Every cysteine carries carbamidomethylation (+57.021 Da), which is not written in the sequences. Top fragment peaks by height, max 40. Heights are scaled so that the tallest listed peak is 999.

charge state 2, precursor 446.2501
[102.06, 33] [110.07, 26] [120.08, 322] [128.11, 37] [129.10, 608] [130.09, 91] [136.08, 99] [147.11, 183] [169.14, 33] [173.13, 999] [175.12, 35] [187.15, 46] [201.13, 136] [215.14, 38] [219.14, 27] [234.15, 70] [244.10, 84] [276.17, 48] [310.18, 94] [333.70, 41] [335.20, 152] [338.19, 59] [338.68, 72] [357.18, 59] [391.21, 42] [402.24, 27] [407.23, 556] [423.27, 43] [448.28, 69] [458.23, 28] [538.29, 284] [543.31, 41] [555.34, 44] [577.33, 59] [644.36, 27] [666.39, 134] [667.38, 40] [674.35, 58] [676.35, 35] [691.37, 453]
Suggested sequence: SINEITSK, probability 99%
Molecular formula: C37H66N10O15 | Calculated monoisotopic mass: 890.4709 Da | Intensity explained: 59% | Protein match: Toxic anion resistance protein (yaaN, A0A1D2LUV1) | Position in protein: 139-146 | Observed mass: 890.486 Da
Peaks accounted for: 173.13 -> a2, 129.10 -> y1-H2O, 691.37 -> y6, 147.11 -> y1, 335.20 -> y3, 201.13 -> b2, 130.09 -> y1-NH3, 244.10 -> int NE, 234.15 -> y2, 448.28 -> y4, 357.18 -> int INE, 577.33 -> y5, 674.35 -> y6-NH3, 187.15 -> int IT-CO, 215.14 -> int IT, 102.06 -> imm. E

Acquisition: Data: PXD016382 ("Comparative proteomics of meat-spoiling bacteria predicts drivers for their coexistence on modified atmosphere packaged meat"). The sample: material: bacterial cells; medium: meat simulation medium; time: exponential growth phase. Digestion was done with trypsin. MS/MS on Q Exactive HF-X, fragmentation by HCD.